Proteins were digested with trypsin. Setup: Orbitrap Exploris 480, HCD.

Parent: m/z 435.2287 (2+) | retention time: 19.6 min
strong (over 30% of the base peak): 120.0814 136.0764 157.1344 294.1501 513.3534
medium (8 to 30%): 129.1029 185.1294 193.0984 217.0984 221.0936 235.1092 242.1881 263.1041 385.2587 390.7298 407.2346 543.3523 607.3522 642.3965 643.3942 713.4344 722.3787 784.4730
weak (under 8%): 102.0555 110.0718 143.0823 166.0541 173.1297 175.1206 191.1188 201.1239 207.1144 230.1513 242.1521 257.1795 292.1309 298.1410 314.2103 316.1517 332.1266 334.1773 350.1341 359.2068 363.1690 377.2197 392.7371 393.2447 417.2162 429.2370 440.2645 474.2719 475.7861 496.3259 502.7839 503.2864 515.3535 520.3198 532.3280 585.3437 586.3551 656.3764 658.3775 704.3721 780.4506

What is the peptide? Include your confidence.
FDSIIKM(+15.99) [secure]

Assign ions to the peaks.
120.0814 Imm-F
294.1501 y2
235.1092 a2
263.1041 b2
607.3522 y5
407.2346 y3
722.3787 y6
543.3523 y5-CH4SO
658.3775 y6-CH4SO
102.0555 y1-CH4SO
316.1517 DSI internal
166.0541 y1
704.3721 y6-H2O
298.1410 DSI-H2O internal
350.1341 b3
230.1513 y2-CH4SO
520.3198 y4
314.2103 SII internal
332.1266 b3-H2O
429.2370 DSII internal
Apparently also in the isolation window: LALGYAAEPIRK, charge 3, m/z 434.59; its peaks: b2 185.1294, y4 513.3534, y5 642.3965, y6 713.4344, y7 784.4730